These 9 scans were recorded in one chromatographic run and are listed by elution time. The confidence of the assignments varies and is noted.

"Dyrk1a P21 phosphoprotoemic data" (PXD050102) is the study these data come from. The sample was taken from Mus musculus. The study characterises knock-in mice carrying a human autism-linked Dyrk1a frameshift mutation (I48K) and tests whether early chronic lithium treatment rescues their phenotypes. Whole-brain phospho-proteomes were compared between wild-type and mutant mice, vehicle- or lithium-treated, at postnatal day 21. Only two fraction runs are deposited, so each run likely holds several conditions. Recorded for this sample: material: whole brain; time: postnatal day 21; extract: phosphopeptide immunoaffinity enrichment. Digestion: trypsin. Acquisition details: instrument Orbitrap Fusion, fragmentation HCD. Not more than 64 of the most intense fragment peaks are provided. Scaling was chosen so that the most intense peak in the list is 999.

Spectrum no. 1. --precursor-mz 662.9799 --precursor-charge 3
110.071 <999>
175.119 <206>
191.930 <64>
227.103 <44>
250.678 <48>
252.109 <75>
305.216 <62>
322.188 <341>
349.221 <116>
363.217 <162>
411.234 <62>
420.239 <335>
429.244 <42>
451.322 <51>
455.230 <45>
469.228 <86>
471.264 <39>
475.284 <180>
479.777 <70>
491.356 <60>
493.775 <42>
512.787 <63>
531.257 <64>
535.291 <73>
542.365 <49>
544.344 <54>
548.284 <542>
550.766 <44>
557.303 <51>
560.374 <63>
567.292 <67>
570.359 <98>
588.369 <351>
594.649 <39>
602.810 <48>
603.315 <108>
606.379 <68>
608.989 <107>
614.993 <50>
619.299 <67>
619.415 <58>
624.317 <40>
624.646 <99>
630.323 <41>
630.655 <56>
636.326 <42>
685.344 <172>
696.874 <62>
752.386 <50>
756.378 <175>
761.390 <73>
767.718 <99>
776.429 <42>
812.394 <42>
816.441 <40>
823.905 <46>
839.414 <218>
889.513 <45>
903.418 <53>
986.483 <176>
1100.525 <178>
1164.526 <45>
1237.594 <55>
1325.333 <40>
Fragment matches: 175.119 = y1+; 322.188 = y2+; 548.284 = y4+; 685.344 = y5+; 756.378 = y6+; 903.418 = y7+; 1164.526 = y9+; 469.228 = b5++; 531.257 = y4-NH3+; 839.414 = y7-CH4SO+; 986.483 = y8-CH4SO+; 1100.525 = y9-CH4SO+; 1237.594 = y10-CH4SO+; 475.284 = b2-H3PO4+; 588.369 = b3-H3PO4+; 363.217 = b4-H3PO4++; 420.239 = b5-H3PO4++; 493.775 = b6-H3PO4++; 567.292 = b7-H3PO4++; 602.810 = b8-H3PO4++; 630.323 = parent-H3PO4+++; 227.103 = internal PE; 252.109 = internal HN; 110.071 = immonium H; 305.216 = cleaved tag; 630.655 = parent-H3PO4+++ 13C
First choice: (tmtpro)-T(ph)SIHNFM(ox)AHPEFR
Match confidence: tentative, 50%
Alternative assignments: (tmtpro)-TS(ph)IHNFM(ox)AHPEFR (tentative, 50%)
These differ only in where the modification sits.
Protein match: Plasma membrane calcium-transporting ATPase 2 (Atp2b2, Q9R0K7) | Species: Mus musculus | Measured neutral mass: 1985.918 Da

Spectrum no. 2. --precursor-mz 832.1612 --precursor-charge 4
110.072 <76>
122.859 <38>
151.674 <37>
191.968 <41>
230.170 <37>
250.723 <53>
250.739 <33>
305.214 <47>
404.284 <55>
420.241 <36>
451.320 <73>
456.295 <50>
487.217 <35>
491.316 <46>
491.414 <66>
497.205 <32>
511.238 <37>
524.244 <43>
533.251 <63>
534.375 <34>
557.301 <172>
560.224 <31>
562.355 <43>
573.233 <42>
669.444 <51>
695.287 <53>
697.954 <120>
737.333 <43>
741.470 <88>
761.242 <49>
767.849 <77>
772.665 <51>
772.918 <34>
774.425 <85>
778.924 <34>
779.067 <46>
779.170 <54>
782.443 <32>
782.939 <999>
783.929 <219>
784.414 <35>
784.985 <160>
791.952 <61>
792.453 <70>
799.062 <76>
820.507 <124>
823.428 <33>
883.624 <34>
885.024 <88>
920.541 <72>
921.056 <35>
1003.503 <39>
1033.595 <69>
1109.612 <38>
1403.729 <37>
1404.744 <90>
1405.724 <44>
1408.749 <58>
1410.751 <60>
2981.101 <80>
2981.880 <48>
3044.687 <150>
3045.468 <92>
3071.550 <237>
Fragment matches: 451.320 = y1+; 883.624 = y2+; 534.375 = y4++; 669.444 = y8++; 697.954 = y9++; 741.470 = y10++; 784.985 = y11++; 820.507 = y12++; 885.024 = y13++; 920.541 = y14++; 1033.595 = y16++; 110.072 = immonium H; 305.214 = cleaved tag
First choice: (tmtpro)-NHPGS(ph)DTS(ph)PEAEASSGGGGVALK(tmtpro)K(tmtpro)
Match confidence: tentative, 55%
Alternative assignments: (tmtpro)-NHPGSDT(ph)S(ph)PEAEASSGGGGVALK(tmtpro)K(tmtpro) (doubtful, 30%); (tmtpro)-NHPGS(ph)DT(ph)SPEAEASSGGGGVALK(tmtpro)K(tmtpro) (doubtful, 5%)
These differ only in where the modification sits.
Protein match: Large neutral amino acids transporter small subunit 2 (Slc7a8, Q9QXW9) | Species: Mus musculus | Measured neutral mass: 3324.616 Da

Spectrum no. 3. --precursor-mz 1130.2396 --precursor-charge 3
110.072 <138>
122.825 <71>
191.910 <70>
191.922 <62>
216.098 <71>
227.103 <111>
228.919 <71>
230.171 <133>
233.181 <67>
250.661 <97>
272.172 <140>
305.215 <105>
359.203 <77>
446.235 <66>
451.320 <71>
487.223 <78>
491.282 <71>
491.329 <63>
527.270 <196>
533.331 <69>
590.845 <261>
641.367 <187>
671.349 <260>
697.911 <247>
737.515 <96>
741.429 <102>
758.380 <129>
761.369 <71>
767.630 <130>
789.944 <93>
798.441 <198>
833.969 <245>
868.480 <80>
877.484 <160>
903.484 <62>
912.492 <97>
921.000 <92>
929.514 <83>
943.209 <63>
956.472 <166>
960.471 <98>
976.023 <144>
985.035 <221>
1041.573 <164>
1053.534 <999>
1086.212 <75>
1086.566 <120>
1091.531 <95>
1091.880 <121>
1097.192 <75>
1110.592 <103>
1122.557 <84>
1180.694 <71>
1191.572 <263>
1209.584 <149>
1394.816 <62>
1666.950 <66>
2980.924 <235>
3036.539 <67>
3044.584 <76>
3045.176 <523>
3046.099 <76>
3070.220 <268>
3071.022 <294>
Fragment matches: 272.172 = y2+; 359.203 = y3+; 446.235 = y4+; 671.349 = y6+; 758.380 = y7+; 956.472 = y9+; 1053.534 = y10+; 527.270 = y10++; 737.515 = b1+; 533.331 = b4++; 1180.694 = b5+; 590.845 = b5++; 641.367 = b6++; 1394.816 = b7+; 697.911 = b7++; 741.429 = b8++; 798.441 = b9++; 833.969 = b10++; 877.484 = b11++; 921.000 = b12++; 985.035 = b13++; 1041.573 = b14++; 1122.557 = y11-H3PO4+; 1209.584 = y12-H3PO4+; 789.944 = b9-NH3++; 868.480 = b11-H2O++; 912.492 = b12-NH3++; 976.023 = b13-H2O++; 216.098 = internal SQ; 305.215 = cleaved tag
First choice: (tmtpro)-K(tmtpro)QAEDTISNASSQLSS(ph)PPTSPQSSPR
Match confidence: confident, 98%
Protein match: Rap guanine nucleotide exchange factor 2 (Rapgef2, Q8CHG7) | Species: Mus musculus | Measured neutral mass: 3387.697 Da | Order not shown by the fragments: Q2-E4, S15-S16, P18-T19, P21-Q22, P25-R26

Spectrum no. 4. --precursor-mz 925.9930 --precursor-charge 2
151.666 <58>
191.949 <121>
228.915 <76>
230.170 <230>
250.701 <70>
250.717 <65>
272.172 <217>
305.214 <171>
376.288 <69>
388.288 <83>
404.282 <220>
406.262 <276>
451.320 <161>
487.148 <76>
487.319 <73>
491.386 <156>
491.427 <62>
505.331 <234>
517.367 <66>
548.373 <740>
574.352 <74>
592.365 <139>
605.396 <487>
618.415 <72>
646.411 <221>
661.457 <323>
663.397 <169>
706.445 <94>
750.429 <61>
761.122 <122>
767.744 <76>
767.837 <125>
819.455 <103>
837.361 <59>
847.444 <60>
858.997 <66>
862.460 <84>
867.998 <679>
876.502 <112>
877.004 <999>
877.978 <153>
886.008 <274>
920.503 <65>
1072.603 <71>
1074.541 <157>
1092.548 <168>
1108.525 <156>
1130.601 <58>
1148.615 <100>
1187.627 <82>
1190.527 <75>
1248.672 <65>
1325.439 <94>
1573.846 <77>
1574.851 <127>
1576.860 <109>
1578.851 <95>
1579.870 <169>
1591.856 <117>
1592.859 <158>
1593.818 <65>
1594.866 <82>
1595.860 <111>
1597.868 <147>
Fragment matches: 451.320 = y1+; 548.373 = y2+; 661.457 = y3+; 406.262 = b1+; 505.331 = b2+; 592.365 = b3+; 663.397 = b4+; 750.429 = b5+; 1190.527 = b9+; 1248.672 = y10-H3PO4+; 487.319 = b2-H2O+; 574.352 = b3-H2O+; 819.455 = b6-H3PO4+; 920.503 = b7-H3PO4+; 1092.548 = b9-H3PO4+; 877.004 = parent-H3PO4++; 305.214 = cleaved tag
First choice: (tmtpro)-TVSASS(ph)TGDLPK(tmtpro)
Match confidence: leaning, 75%
Alternative assignments: (tmtpro)-TVSASST(ph)GDLPK(tmtpro) (doubtful, 15%)
These differ only in where the modification sits.
Protein match: SRSF protein kinase 2 (Srpk2, O54781) | Species: Mus musculus | Measured neutral mass: 1849.971 Da

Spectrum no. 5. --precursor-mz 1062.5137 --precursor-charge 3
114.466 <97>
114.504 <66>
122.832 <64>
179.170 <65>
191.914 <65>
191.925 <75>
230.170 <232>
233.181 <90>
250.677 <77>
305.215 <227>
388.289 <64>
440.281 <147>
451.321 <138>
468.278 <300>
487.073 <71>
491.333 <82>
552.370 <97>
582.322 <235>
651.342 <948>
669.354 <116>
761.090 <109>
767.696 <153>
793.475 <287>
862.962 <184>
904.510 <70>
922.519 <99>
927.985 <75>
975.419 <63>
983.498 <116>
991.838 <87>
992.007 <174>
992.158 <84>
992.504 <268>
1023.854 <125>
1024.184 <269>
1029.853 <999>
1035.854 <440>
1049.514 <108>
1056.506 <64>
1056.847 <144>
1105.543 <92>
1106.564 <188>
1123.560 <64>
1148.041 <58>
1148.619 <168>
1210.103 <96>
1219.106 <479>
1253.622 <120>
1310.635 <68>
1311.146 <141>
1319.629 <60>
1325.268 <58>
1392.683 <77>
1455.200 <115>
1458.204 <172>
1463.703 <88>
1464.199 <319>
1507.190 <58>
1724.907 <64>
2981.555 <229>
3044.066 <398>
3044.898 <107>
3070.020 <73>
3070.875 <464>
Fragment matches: 451.321 = y1+; 552.370 = y2+; 793.475 = y5+; 922.519 = y6+; 1148.619 = y8+; 1724.907 = y13+; 862.962 = y13++; 992.007 = y15++; 1049.514 = y16++; 1219.106 = y19++; 468.278 = b1+; 582.322 = b2+; 975.419 = b5+; 904.510 = y6-H2O+; 983.498 = y15-NH3++; 1210.103 = y19-H2O++; 1253.622 = y20-H3PO4++; 1310.635 = y21-H3PO4++; 651.342 = b3-H3PO4+; 1105.543 = b7-H3PO4+; 1148.041 = b17-H3PO4++; 440.281 = a1+; 1029.853 = parent-H3PO4+++; 1056.506 = parent-H2O+++; 1056.847 = parent-NH3+++; 305.215 = cleaved tag; 992.504 = y15++ 13C; 1311.146 = y21-H3PO4++ 13C
First choice: (tmtpro)-YNS(ph)PELDEEGYSIRPEEPGSTK(tmtpro)
Match confidence: confident, 99%
Protein match: SH3-containing GRB2-like protein 3-interacting protein 1 (Sgip1, Q8VD37) | Species: Mus musculus | Measured neutral mass: 3184.519 Da | Order not shown by the fragments: P4-E5, G10-R14, P15-E16, P18-S20

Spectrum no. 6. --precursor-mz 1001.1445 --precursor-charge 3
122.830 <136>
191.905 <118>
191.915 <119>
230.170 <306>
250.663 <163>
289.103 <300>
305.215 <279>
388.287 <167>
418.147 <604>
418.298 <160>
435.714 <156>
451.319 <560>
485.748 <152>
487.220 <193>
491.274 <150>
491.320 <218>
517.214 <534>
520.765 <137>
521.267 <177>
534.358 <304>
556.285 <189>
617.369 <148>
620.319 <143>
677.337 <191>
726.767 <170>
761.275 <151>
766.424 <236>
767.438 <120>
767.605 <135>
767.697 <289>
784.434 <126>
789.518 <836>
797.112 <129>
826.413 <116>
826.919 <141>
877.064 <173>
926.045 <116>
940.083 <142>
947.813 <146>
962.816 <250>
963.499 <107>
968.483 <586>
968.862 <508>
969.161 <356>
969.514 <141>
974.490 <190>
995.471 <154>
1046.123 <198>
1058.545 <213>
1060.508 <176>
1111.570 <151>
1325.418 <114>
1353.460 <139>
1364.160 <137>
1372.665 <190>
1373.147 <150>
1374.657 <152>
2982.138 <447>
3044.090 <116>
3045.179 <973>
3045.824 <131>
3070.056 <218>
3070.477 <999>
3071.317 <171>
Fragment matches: 451.319 = y1+; 784.434 = y3+; 418.298 = b1+; 968.483 = b15++; 534.358 = y2-CH4SO+; 766.424 = y3-H2O+; 1060.508 = b17-H3PO4++; 995.471 = parent-NH3+++; 305.215 = cleaved tag
First choice: (tmtpro)-IAELEEERSQGSTSNS(ph)DWM(ox)K(tmtpro)
Match confidence: doubtful, 30%
Alternative assignments: (tmtpro)-IAELEEERSQGSTS(ph)NSDWM(ox)K(tmtpro) (doubtful, 10%); (tmtpro)-IAELEEERSQGS(ph)TSNSDWM(ox)K(tmtpro) (doubtful, 5%); (tmtpro)-IAELEEERS(ph)QGSTSNSDWM(ox)K(tmtpro) (doubtful, 5%); anything else (tentative, 50%)
These differ only in where the modification sits.
Measured neutral mass: 3000.412 Da

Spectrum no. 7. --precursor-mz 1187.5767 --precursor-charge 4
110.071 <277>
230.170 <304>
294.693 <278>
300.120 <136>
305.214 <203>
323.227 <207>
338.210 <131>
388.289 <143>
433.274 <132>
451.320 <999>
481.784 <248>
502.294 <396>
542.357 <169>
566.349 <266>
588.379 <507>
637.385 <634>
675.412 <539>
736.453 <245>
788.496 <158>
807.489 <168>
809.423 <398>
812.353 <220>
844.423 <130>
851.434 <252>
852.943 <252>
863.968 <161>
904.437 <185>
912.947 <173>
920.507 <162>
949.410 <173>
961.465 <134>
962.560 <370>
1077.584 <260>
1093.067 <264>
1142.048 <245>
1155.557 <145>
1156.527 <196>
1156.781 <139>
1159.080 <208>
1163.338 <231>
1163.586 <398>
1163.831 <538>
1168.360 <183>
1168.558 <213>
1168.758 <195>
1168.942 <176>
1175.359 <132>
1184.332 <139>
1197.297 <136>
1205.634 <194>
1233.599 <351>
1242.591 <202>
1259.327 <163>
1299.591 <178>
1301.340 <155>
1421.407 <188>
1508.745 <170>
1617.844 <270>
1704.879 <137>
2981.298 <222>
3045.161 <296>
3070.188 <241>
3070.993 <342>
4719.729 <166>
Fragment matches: 451.320 = y1+; 588.379 = y2+; 294.693 = y2++; 675.412 = y3+; 338.210 = y3++; 788.496 = y4+; 962.560 = y6+; 481.784 = y6++; 1077.584 = y7+; 1205.634 = y8+; 1617.844 = y12+; 809.423 = y12++; 1704.879 = y13+; 852.943 = y13++; 1233.599 = y20++; 433.274 = b1+; 812.353 = b4+; 949.410 = b5+; 844.423 = b13++; 912.947 = b14++; 502.294 = b2-H3PO4+; 851.434 = b5-H3PO4+; 1242.591 = b8-H2O+; 863.968 = b14-H3PO4++; 904.437 = b14-NH3++; 920.507 = b15-H3PO4++; 300.120 = internal PSD; 110.071 = immonium H; 305.214 = cleaved tag
First choice: (tmtpro)-QS(ph)PDHPTLGASVLHITENGPTEVDYSPSDIQDSSLSHK(tmtpro)
Match confidence: fairly confident, 90%
Protein match: Microtubule-associated protein 1B (Map1b, P14873) | Species: Mus musculus | Measured neutral mass: 4746.278 Da | Order not shown by the fragments: S2-D4, P6-L13, I15-N18, G19-Y25, P27-I30

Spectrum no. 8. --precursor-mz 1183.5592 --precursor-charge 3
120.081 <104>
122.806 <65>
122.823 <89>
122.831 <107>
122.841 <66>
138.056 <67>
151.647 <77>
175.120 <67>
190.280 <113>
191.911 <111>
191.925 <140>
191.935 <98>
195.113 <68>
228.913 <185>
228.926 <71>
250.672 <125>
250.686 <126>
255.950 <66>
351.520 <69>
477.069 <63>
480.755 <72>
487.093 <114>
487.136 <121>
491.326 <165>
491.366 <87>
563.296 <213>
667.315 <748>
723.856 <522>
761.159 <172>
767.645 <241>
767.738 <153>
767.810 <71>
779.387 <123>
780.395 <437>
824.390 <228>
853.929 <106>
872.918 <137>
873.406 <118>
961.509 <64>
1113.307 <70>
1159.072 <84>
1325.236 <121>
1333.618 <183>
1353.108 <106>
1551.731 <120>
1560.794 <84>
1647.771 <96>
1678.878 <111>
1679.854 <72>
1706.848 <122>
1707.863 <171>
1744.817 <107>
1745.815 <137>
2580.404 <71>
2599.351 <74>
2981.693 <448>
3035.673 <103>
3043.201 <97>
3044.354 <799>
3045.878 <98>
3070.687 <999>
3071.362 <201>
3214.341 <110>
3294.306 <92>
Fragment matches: 175.120 = y1+; 563.296 = y5+; 480.755 = b6++; 1333.618 = b9+; 667.315 = b9++; 723.856 = b10++; 780.395 = b11++; 1706.848 = b12+; 853.929 = b12++; 779.387 = y7-H3PO4+; 767.810 = y13-NH3++; 1647.771 = y15-H3PO4+; 824.390 = y15-H3PO4++; 1744.817 = y16-H3PO4+; 872.918 = y16-H3PO4++; 120.081 = immonium F; 1707.863 = b12+ 13C; 1745.815 = y16-H3PO4+ 13C
First choice: (tmtpro)-RTPADDEEDILFPPPTLTDEDFS(ph)PFGSR
Match confidence: fairly confident, 90%
Protein match: WASH complex subunit 2 (Washc2, Q6PGL7) | Species: Mus musculus | Measured neutral mass: 3547.656 Da | Order not shown by the fragments: R1-D6, E7-D9, P13-S23, P24-S27

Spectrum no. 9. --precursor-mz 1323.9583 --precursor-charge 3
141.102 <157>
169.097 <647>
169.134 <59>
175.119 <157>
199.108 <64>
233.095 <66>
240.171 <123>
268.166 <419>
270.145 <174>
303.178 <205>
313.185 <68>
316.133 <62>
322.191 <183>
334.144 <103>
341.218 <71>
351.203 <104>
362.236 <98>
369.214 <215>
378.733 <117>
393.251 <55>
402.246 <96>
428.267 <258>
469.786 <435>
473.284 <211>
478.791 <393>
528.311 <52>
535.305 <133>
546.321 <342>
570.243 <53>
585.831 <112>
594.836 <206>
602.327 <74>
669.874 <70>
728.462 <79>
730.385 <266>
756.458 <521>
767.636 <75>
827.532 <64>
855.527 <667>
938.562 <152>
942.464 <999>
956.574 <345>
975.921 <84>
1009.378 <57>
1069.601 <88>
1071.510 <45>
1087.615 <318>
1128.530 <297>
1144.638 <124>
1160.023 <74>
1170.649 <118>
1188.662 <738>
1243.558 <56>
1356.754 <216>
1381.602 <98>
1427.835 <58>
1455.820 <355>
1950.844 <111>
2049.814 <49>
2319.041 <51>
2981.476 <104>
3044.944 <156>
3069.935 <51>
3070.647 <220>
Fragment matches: 175.119 = y1+; 303.178 = y2+; 402.246 = y3+; 473.284 = y4+; 602.327 = y5+; 730.385 = y6+; 942.464 = y8+; 1071.510 = y9+; 1128.530 = y10+; 1243.558 = y11+; 362.236 = b1+; 546.321 = b3+; 756.458 = b5+; 855.527 = b6+; 956.574 = b7+; 1087.615 = b8+; 1188.662 = b9+; 1356.754 = b11+; 1455.820 = b12+; 528.311 = b3-H2O+; 938.562 = b7-H2O+; 1069.601 = b8-H2O+; 1170.649 = b9-H2O+; 728.462 = a5+; 827.532 = a6+; 1427.835 = a12+; 141.102 = internal PA-CO; 169.097 = internal PA; 199.108 = internal TP; 233.095 = internal TM; 268.166 = internal PAV; 270.145 = internal TPA; 316.133 = internal TMT-H2O; 334.144 = internal TMT; 369.214 = internal TPAV; 570.243 = internal PVDEE
First choice: (tmtpro)-GPSPLVTMTPAVPAVT(ph)PVDEESS(ph)DGEPDQEAVQR
Match confidence: tentative, 40%
Alternative assignments: (tmtpro)-GPSPLVTMTPAVPAVT(ph)PVDEES(ph)SDGEPDQEAVQR (doubtful, 30%); (tmtpro)-GPSPLVTMTPAVPAVTPVDEES(ph)S(ph)DGEPDQEAVQR (doubtful, 20%)
These differ only in where the modification sits.
Protein match: Serine/threonine-protein kinase SIK3 (Sik3, Q6P4S6) | Species: Mus musculus | Measured neutral mass: 3968.853 Da